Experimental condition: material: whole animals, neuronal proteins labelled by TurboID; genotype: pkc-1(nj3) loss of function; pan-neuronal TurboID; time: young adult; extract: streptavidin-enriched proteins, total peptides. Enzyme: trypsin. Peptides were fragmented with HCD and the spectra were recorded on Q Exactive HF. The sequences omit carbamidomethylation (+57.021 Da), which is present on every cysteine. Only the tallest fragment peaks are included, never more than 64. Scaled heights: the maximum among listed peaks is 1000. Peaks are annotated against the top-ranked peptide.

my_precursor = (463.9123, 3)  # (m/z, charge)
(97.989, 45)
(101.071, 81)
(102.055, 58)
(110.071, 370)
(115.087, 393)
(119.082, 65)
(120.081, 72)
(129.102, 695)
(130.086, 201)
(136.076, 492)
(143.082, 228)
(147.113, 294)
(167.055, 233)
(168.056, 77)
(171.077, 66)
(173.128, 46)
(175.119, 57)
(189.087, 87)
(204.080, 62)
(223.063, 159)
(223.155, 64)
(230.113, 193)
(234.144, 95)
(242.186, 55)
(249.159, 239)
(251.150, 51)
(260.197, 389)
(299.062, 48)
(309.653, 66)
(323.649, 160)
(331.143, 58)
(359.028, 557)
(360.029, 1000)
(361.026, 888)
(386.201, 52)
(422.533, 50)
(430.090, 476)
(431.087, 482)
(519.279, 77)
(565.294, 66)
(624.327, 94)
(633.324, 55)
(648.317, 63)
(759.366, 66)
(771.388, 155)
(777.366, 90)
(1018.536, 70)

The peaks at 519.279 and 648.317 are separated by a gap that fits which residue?
It works out to 129.038, which fits glutamate (E) (residue mass 129.043).

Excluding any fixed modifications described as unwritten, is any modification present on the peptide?
No reportable modification.

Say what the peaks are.
147.11 is y1, 260.20 is y2, 519.28 is y5, 648.32 is y6, 777.37 is y7, 1018.54 is y9, 624.33 is y11++, 143.08 is b2, 129.10 is y1-H2O, 130.09 is y1-NH3, 242.19 is y2-H2O, 759.37 is y7-H2O, 565.29 is y10-NH3++, 115.09 is a2, 101.07 is immonium Q, 102.06 is immonium E

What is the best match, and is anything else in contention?
AATQLKEEGSDIK
Probability: 99%